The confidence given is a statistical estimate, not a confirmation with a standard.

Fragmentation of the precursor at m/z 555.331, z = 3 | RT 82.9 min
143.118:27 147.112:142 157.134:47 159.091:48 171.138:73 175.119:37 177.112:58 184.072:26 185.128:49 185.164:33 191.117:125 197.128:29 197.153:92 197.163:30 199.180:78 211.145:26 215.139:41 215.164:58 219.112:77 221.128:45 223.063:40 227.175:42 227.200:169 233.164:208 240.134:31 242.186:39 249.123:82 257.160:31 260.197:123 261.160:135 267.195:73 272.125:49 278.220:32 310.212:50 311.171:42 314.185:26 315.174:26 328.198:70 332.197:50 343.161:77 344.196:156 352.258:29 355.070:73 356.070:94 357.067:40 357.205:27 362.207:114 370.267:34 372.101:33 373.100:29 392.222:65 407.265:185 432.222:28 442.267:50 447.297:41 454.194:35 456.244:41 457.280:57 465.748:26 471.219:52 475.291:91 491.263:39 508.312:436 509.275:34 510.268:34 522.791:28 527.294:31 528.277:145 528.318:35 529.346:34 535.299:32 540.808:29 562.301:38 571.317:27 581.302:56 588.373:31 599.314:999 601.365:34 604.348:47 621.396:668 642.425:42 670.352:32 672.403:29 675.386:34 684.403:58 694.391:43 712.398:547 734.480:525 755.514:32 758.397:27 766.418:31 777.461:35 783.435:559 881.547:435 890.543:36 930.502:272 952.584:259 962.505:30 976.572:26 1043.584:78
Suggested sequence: KQAEAAIAFLITFIK, probability 99%
PTMs: none; Explained intensity: 76%; Measured neutral mass: 1662.971 Da; Residues the ladder does not order: K1-Q2, E4-A5
Fragment ions: 147.11 [y1] | 260.20 [y2] | 407.27 [y3] | 508.31 [y4] | 621.40 [y5] | 734.48 [y6] | 881.55 [y7] | 952.58 [y8] | 257.16 [b2] | 328.20 [b3] | 528.28 [b5] | 599.31 [b6] | 712.40 [b7] | 783.44 [b8] | 392.22 [b8(2+)] | 930.50 [b9] | 1043.58 [b10] | 242.19 [y2-H2O] | 240.13 [b2-NH3] | 311.17 [b3-NH3] | 510.27 [b5-H2O] | 581.30 [b6-H2O] | 694.39 [b7-H2O] | 571.32 [a6] | 684.40 [a7] | 157.13 [int. AI-CO] | 185.13 [int. AI] | 191.12 [int. AF-CO] | 197.13 [int. IT-H2O] | 199.18 [int. LI-CO] | 215.14 [int. IT] | 219.11 [int. AF] | 221.13 [int. TF-CO] | 227.18 [int. LI] | 233.16 [int. FL-CO] | 249.12 [int. TF] | 261.16 [int. FL] | 272.13 [int. AEA] | 332.20 [int. IAF] | 343.16 [int. AEAA] | 344.20 [int. ITF-H2O] | 362.21 [int. ITF] | 475.29 [int. FLIT]

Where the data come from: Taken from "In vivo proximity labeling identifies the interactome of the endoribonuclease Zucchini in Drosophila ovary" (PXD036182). Derived from Drosophila melanogaster. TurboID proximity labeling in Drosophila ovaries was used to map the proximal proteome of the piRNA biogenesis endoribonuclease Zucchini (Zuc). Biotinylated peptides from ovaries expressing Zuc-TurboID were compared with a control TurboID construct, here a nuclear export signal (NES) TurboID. Recorded for this sample: material: ovary; genotype: transgenic Zucchini-TurboID; treatment: bait: Zucchini-TurboID; extract: streptavidin-enriched biotinylated peptides. Proteins were digested with trypsin. Spectra were recorded on Orbitrap Eclipse using HCD fragmentation.